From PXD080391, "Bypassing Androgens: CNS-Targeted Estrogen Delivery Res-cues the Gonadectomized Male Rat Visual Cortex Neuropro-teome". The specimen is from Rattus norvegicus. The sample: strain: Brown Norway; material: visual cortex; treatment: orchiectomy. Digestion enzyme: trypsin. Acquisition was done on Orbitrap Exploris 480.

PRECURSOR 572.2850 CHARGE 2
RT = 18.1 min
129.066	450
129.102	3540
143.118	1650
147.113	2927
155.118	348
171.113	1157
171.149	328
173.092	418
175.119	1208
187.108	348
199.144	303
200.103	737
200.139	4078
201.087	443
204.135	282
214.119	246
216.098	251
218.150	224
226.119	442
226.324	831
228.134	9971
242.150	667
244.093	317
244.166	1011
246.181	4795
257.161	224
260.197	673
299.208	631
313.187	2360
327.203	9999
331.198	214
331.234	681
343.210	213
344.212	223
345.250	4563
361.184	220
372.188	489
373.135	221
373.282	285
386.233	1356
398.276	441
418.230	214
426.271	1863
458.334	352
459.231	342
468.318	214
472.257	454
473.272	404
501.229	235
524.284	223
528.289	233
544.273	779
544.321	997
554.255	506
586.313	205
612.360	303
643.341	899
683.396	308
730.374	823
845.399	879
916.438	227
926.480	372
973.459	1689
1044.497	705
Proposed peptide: GLGDM(+15.99)FRFGK (prob. 85%)
Mods: oxidation on M5 | Elemental formula: C51H78N14O14S | Monoisotopic mass: 1142.5543 Da | Precursor error: +1.0 ppm | Cleavages seen: 4 of 9 | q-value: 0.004 | Protein: Partitioning defective 3 homolog (Pard3, Q9Z340) | Residues: 1019-1028 | Species: Rattus norvegicus | Neutral mass: 1142.555 Da
What each peak is: 129.102 [y1-18] | 143.118 [a2] | 147.113 [y1] | 171.113 [b2] | 187.108 [y2-17] | 200.139 [a3] | 204.135 [y2] | 228.134 [b3] | 916.438 [y7] | 973.459 [y8]